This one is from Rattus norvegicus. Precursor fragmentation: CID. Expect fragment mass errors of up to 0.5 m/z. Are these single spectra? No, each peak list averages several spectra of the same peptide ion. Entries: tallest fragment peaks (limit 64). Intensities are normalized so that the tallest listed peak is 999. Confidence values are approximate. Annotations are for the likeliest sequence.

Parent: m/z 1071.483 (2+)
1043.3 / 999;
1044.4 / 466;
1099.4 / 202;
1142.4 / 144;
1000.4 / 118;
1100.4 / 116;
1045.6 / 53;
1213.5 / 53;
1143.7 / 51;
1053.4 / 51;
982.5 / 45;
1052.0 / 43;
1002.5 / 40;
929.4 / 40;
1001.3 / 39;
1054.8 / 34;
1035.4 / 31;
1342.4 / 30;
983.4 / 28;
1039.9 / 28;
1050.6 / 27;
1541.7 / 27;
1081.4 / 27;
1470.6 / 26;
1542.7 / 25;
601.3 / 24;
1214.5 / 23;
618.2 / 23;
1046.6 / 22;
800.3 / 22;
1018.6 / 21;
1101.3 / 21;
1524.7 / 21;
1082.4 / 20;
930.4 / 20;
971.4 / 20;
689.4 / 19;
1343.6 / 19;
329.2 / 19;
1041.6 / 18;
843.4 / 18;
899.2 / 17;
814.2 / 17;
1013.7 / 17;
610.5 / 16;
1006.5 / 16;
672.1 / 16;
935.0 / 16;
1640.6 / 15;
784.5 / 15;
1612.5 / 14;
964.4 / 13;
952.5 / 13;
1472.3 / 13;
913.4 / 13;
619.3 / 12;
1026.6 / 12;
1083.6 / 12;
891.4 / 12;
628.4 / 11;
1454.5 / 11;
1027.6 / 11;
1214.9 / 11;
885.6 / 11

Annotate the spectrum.
mz,ion
618.2,y6
982.5,b10-H2O
1000.4,b10
1001.3,b10 isotope
1043.3,y10
1044.4,y10 isotope
1081.4,b11-H2O
1099.4,b11
1100.4,b11 isotope
1142.4,y11
1213.5,y12
1214.5,y12 isotope
1342.4,y13
1343.6,y13 isotope
1470.6,y14
1541.7,y15
1542.7,y15 isotope

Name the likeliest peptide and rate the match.
DGEAEVAQEAVPQEASSDGPR (prob. 99%)

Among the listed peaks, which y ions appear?
y6, y10, y11, y12, y13, y14 and y15.

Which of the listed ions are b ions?
b10 and b11.